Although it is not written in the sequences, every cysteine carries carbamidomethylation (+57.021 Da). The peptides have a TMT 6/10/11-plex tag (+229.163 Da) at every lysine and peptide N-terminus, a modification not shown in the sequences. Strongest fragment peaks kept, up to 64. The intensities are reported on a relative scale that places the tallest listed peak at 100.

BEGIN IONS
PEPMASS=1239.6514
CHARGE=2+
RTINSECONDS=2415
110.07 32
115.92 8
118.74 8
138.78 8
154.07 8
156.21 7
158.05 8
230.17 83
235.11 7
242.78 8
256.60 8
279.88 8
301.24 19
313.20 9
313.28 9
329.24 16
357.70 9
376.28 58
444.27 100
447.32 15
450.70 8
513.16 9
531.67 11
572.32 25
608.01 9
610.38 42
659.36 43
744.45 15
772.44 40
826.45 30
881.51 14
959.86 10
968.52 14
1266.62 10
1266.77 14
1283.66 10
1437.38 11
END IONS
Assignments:
444.27,b_2
230.17,intact tag
376.28,y_1
659.36,b_4
610.38,y_3
772.44,b_5
110.07,imm. H
826.45,y_5
572.32,b_3
301.24,a_1
329.24,b_1
744.45,a_5
447.32,y_2
968.52,y_7
1283.66,y_10
1266.62,y_10-NH3
235.11,int(YA)
Rank 1: VDQSLHTNASLDAASEYAK
Reliability: near certain, 99%
Close rivals: none found
Mods: only the fixed ones | Elemental formula: C101[13C]8H174N26[15N]2O37 | Calculated monoisotopic mass: 2477.2804 Da | Error: +3.2 ppm | Explained intensity: 75% | Measured neutral mass: 2477.288 Da

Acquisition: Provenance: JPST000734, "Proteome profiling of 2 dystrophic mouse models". Sample source (organism): Mus musculus. Experimental condition: strain: C57BL/6 background; material: tibialis anterior muscle; health: mixed: healthy and Duchenne muscular dystrophy models; multiplexed genotypes: wild type, mdx, mdx52 (3 mice each); fraction: IEF fraction 47. Digested with trypsin. Setup: Q Exactive, HCD.